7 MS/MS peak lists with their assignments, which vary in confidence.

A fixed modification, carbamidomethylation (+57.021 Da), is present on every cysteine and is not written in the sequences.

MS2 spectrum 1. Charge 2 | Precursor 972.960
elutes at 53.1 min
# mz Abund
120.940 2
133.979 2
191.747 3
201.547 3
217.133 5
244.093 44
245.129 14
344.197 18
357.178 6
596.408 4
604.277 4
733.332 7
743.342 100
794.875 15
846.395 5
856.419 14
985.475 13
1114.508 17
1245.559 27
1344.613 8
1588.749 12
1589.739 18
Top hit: DQLPFVMEELPGEGGNGR - 90%
Molecular formula: C83H129N23O29S
From protein: Solute carrier family 35 member D3 (SLC35D3, Q5M8T2)
Location: 328-345
Ion assignments:
217.13,internal PF-CO
244.09,b2
245.13,internal PF
344.20,internal PFV
357.18,b3
604.28,internal PFVME
743.34,y8
794.88,y15²⁺
856.42,y9
985.48,y10
1114.51,y11
1245.56,y12
1344.61,y13
1588.75,y15
1589.74,y15 isotope

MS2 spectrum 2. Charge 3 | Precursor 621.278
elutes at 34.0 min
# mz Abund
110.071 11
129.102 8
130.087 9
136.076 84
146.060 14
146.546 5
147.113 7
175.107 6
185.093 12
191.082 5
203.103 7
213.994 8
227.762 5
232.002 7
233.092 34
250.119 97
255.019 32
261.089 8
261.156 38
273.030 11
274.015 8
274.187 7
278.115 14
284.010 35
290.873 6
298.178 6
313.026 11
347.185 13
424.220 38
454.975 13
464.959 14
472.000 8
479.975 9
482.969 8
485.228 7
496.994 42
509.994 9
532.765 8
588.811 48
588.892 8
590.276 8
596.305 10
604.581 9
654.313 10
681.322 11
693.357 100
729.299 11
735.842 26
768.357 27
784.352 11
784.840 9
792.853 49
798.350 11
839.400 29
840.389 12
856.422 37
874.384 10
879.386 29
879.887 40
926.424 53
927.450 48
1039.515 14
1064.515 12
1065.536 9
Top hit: NYNYN[Deamidated]QHAYPTAYGGK - 60%; else NYNYNQ[Deamidated]HAYPTAYGGK - 35%
From protein: Dermokine (DMKN, Q6E0U4)
Location: 430-445
Ion assignments (first sequence):
110.07,immonium H
129.10,y1-H2O
130.09,y1-NH3
136.08,immonium Y
147.11,y1
250.12,a2
261.09,b2-NH3
261.16,y3
278.12,b2
347.19,y7²⁺
424.22,y4
532.77,y10²⁺
596.31,y6
654.31,y12²⁺
693.36,y7
735.84,y13²⁺
784.35,y14-NH3²⁺
792.85,y14²⁺
839.40,y8-NH3
856.42,y8
874.38,y15²⁺
927.45,y9
1064.52,y10

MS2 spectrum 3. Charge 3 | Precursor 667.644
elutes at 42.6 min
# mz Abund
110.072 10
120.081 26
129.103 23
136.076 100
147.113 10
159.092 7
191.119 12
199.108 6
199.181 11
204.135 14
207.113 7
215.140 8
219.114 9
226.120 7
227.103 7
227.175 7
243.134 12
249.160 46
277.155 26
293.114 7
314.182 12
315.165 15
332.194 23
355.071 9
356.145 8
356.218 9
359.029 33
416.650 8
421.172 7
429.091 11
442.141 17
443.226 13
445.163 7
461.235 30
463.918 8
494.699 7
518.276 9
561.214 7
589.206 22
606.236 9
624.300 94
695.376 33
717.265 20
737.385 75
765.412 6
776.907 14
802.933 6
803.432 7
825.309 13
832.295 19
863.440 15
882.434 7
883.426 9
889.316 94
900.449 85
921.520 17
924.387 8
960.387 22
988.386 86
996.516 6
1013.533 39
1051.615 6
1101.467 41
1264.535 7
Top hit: [Acetyl]-M[Oxidation]HDFQDGVLYLYEQGK - 99%
Molecular formula: C90H129N21O29S
From protein: Vacuolar protein sorting-associated protein 11 homolog (VPS11, Q9H270)
Location: 672-687
Ion assignments:
110.07,immonium H
120.08,immonium F
129.10,y1-H2O
136.08,immonium Y
147.11,y1
204.14,y2
249.16,internal LY-CO
277.16,internal LY
293.11,internal YE
314.18,y3-H2O
315.17,y3-NH3
332.19,y3
416.65,b6²⁺
421.17,internal YEQ
442.14,b3
443.23,y4-H2O
445.16,b7²⁺
461.24,y4
494.70,b8²⁺
561.21,a4
589.21,b4
624.30,y5
717.27,b5
737.39,y6
832.30,b6
882.43,y7-H2O
883.43,y7-NH3
889.32,b7
900.45,y7
924.39,b8-CH4SO
960.39,a8
988.39,b8
1013.53,y8
1101.47,b9
1264.54,b10

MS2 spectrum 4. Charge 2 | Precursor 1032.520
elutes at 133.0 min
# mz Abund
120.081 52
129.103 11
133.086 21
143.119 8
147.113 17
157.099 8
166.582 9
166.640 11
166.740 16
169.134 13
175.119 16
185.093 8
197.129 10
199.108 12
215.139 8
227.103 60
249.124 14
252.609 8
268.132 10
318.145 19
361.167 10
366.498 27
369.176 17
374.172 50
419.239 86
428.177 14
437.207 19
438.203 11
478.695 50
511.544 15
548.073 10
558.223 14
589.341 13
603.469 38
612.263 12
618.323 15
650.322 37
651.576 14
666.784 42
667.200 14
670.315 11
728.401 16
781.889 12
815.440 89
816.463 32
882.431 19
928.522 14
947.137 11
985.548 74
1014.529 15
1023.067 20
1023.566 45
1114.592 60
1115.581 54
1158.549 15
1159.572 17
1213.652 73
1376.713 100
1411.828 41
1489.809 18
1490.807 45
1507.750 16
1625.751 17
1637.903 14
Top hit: SNPEFLYVEGLPEGIPFR - 90%
Molecular formula: C97H142N22O28
From protein: General transcription factor II-I (GTF2I, P78347)
Location: 602-619
Ion assignments:
120.08,immonium F
175.12,y1
374.17,internal PEF
419.24,y3
428.18,b4
558.22,b5-NH3
589.34,y5
650.32,internal PEFLY
670.32,b6-H2O
815.44,y7
928.52,y8
985.55,y9
1114.59,y10
1213.65,y11
1376.71,y12
1489.81,y13

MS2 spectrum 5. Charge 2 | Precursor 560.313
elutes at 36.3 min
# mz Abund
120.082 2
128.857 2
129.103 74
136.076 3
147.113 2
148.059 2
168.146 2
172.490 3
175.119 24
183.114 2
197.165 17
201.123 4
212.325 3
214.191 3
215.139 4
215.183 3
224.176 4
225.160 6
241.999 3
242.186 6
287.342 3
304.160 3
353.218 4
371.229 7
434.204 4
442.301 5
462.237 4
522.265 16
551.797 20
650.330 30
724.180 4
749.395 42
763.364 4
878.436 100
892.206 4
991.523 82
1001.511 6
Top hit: KLEVQAFER - 99%
Molecular formula: C50H82N14O15
From protein: Calsequestrin-2 (CASQ2, O14958)
Location: 152-160
Ion assignments:
120.08,immonium F
175.12,y1
214.19,a2
224.18,b2-H2O
225.16,b2-NH3
242.19,b2
304.16,y2
353.22,b3-H2O
371.23,b3
434.20,y3-NH3
522.27,y4
551.80,precursor-NH3²⁺
650.33,y5
749.40,y6
878.44,y7
991.52,y8

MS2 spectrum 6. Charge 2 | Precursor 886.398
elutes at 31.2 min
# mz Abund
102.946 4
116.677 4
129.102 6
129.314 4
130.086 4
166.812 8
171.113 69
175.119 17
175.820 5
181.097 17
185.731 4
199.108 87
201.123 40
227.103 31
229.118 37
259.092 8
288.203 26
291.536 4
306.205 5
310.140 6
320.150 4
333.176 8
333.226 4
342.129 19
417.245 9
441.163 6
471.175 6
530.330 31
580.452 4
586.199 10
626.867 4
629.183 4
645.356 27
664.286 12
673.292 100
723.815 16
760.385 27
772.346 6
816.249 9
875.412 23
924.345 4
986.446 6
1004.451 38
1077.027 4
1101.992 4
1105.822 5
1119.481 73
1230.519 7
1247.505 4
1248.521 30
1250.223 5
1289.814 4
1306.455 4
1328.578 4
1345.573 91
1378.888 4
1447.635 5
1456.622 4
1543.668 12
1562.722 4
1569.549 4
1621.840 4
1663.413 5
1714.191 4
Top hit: VEPTPEDEDDDIELR - 99%
Molecular formula: C73H114N18O33
From protein: Retrotransposon-derived protein PEG10 (PEG10, Q86TG7)
Location: 48-62
Ion assignments:
171.11,internal PT-CO
175.12,y1
181.10,internal PT-H2O
199.11,internal PT
201.12,a2
227.10,internal EP
229.12,b2
288.20,y2
342.13,internal PED
417.25,y3
471.18,internal PEDE
530.33,y4
586.20,internal PEDED
645.36,y5
664.29,y11-H2O²⁺
673.29,y11²⁺
723.82,y12²⁺
760.39,y6
772.35,y13²⁺
875.41,y7
986.45,y8-H2O
1004.45,y8
1119.48,y9
1230.52,y10-H2O
1248.52,y10
1345.57,y11
1543.67,y13

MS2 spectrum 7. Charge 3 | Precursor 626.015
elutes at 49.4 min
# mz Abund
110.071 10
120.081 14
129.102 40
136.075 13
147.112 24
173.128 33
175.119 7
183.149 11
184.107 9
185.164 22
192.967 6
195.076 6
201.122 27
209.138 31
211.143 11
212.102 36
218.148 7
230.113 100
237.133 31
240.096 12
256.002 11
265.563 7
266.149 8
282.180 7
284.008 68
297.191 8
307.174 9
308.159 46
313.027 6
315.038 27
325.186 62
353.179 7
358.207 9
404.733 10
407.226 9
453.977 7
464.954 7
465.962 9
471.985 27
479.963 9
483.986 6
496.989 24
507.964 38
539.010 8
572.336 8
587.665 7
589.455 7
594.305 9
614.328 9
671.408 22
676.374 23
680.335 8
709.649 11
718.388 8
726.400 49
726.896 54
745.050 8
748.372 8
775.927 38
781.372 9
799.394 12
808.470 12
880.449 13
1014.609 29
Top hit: NPLVTVSDLQHVTLKPN with an M+1 precursor - 90%
Molecular formula: C83H139N23O26
From protein: Proline-rich protein 11 (PRR11, Q96HE9)
Location: 257-273
Ion assignments:
110.07,immonium H
184.11,a2
195.08,b2-NH3
212.10,b2
230.11,y2
297.19,a3
307.17,b3-H2O
308.16,b3-NH3
325.19,b3
358.21,y3
404.73,y7²⁺
407.23,b4-NH3
572.34,y5
587.67,y16³⁺
594.31,b11-NH3²⁺
671.41,y6
726.40,y13²⁺
726.90,y13²⁺ isotope
775.93,y14²⁺
808.47,y7

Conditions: Species sampled: Homo sapiens. Precursors were fragmented using HCD.